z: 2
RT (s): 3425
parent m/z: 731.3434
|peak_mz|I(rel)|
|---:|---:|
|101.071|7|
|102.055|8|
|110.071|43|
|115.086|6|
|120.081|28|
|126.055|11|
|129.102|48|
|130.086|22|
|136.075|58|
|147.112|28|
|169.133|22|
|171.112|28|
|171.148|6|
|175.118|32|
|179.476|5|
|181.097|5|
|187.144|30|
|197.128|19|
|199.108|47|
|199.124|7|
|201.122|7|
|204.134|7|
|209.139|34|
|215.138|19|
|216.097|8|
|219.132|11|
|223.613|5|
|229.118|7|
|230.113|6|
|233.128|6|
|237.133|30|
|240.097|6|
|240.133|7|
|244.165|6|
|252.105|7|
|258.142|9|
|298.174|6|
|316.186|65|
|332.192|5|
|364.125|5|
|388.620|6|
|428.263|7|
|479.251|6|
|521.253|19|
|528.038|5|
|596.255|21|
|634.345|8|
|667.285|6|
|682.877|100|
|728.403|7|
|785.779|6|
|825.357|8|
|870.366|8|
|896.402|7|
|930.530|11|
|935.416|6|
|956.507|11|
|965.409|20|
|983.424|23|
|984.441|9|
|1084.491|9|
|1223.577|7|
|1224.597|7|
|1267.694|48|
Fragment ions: [(110.07, "immonium H"), (136.08, "immonium Y"), (201.12, "y(2)-H2O"), (219.13, "y(2)"), (230.11, "int ASA"), (252.11, "b(2)"), (298.17, "y(3)-H2O"), (316.19, "y(3)"), (479.25, "y(4)"), (596.26, "b(5)"), (667.29, "b(6)"), (825.36, "b(8)"), (896.40, "b(9)"), (965.41, "b(10)-H2O"), (983.42, "b(10)")]
Best candidate: NHC(+71.04)GIASAASYPTV
Est. probability: 99%
Formula: C62H96N18O21S; Backbone bonds with an ion: 8 of 13; From protein: Procathepsin L (CTSL, P07711); Location: 320-333; Neutral mass: 1460.672 Da

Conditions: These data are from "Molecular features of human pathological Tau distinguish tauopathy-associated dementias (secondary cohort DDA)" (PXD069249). The analysed material came from Homo sapiens. Sample details: material: brain tissue, Brodmann area 39; extract: sarkosyl-insoluble fraction; clinical group: corticobasal degeneration. Enzyme used for proteolysis: trypsin. Instrument: Q Exactive HF, HCD.